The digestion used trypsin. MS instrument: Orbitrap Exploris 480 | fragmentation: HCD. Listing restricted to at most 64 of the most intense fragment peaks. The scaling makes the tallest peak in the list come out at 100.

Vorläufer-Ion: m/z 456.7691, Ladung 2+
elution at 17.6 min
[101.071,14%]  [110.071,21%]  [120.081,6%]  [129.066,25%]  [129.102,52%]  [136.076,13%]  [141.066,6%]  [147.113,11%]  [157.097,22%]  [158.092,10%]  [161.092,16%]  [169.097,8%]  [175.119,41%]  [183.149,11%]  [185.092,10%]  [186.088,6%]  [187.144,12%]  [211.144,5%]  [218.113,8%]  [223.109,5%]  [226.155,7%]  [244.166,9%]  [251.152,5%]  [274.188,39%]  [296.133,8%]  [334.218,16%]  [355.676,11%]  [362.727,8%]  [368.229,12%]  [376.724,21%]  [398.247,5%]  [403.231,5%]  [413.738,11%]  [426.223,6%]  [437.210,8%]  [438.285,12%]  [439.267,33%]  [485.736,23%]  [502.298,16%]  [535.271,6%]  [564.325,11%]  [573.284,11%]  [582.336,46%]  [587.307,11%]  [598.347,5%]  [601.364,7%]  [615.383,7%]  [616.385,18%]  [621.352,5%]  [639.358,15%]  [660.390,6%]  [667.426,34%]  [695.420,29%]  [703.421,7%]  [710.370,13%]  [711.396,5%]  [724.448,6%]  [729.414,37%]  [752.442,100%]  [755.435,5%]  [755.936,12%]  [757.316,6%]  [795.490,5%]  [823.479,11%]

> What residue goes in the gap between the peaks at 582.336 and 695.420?
The residue matching the gap of 113.084 is leucine or isoleucine (L/I), residue mass 113.084.

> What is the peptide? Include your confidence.
LRAPGSIGAA 98%

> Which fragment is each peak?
[(161.092, "y2"), (218.113, "y3"), (376.724, "b8++"), (438.285, "b4"), (564.325, "b6-H2O"), (582.336, "b6"), (667.426, "a7"), (695.420, "b7"), (724.448, "a8"), (752.442, "b8"), (795.490, "a9"), (823.479, "b9")]

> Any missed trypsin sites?
Yes, 1; the enzyme did not cut after R2.

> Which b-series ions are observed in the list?
b4, b6, b7, b8 and b9.